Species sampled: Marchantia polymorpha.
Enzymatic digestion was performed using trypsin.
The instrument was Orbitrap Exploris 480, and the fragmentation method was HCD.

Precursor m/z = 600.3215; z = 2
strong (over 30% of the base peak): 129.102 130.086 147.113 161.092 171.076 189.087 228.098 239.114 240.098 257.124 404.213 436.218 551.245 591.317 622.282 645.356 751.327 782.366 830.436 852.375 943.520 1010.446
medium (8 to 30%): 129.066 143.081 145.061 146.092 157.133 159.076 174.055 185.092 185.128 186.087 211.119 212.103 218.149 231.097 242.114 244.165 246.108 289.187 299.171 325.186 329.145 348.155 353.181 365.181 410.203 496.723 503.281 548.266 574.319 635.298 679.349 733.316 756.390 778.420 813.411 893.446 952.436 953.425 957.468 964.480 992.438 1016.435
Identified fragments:
147.113,y1
218.149,y2
289.187,y3
404.213,y4
503.281,y5
574.319,y6
645.356,y7
830.436,y9
943.520,y10
257.124,b2
129.102,y1-H2O
130.086,y1-NH3
756.390,y8-NH3
813.411,y9-NH3
239.114,b2-H2O
240.098,b2-NH3
353.181,b3-NH3
410.203,b4-NH3
679.349,b7-H2O
778.420,b8-H2O
893.446,b9-H2O
964.480,b10-H2O
591.317,p-H2O++
299.171,internal-QIG
Proposed peptide: QQIGQAAVN(deam)AAK
Est. probability: 0.99
Elemental formula: C50H86N16O18
Precursor mass error: -1.8 ppm
Share of listed intensity explained: 42%
Backbone bonds with an ion: 9 of 11
From protein: Methylcrotonoyl-CoA carboxylase subunit alpha, mitochondrial (AXG93_3437s1140, A0A176W0T2)
Species: Marchantia polymorpha
Observed mass: 1198.628 Da
Residues whose order the peaks leave open: G4-Q5